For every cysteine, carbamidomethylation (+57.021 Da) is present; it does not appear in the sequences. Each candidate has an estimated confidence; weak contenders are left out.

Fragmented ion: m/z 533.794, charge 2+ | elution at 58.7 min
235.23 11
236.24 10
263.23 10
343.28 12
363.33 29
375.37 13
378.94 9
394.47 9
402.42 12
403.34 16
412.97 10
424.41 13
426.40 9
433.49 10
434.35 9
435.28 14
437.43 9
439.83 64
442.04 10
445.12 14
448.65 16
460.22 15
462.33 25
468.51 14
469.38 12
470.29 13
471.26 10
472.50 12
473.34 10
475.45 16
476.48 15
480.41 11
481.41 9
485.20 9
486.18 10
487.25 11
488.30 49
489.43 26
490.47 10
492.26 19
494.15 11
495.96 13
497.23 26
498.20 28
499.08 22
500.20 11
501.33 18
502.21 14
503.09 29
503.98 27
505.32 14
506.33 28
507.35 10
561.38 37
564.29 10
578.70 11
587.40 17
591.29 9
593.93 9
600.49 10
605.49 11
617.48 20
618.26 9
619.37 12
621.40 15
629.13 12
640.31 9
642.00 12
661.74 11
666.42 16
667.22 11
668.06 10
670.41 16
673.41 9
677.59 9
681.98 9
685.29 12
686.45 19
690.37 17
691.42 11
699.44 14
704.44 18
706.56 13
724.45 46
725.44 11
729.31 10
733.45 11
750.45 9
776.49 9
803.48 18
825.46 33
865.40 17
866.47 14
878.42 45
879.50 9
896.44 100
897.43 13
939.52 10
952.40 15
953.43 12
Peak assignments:
  343.28 b4
  363.33 y3
  439.83 y8-H2O(2+)
  462.33 y4
  488.30 b5-H2O
  506.33 b5
  507.35 b5 isotope
  561.38 y5
  587.40 b6-H2O
  686.45 b7-H2O
  704.44 b7
  724.45 y6
  725.44 y6 isotope
  825.46 y7
  896.44 y8
  897.43 y8 isotope
First choice: GIATYVVSEK
ID confidence: almost certain, 99%
Also possible: none
Mods: none; Formula: C48H79N11O16; Monoisotopic mass: 1065.5706 Da; Share of listed intensity explained: 31%; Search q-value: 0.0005; Source protein: Aminopeptidase (CG5839, Q8SWX4); Protein's organism: Drosophila melanogaster; Order not shown by the fragments: G1-I2, S8-K10

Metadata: Origin (species): Drosophila melanogaster. Experimental condition: material: whole larvae; genotype: act-Gal4, Gal80ts > UAS-Ihog-RFP; treatment: RFP-Trap pull-down of Ihog-RFP; time: 18 h transgene expression; extract: RFP-Trap immunoprecipitate. Protease: trypsin. Recorded with CID fragmentation (instrument: LTQ Orbitrap Velos). Fragment masses are of low resolution, good to about 0.5 m/z.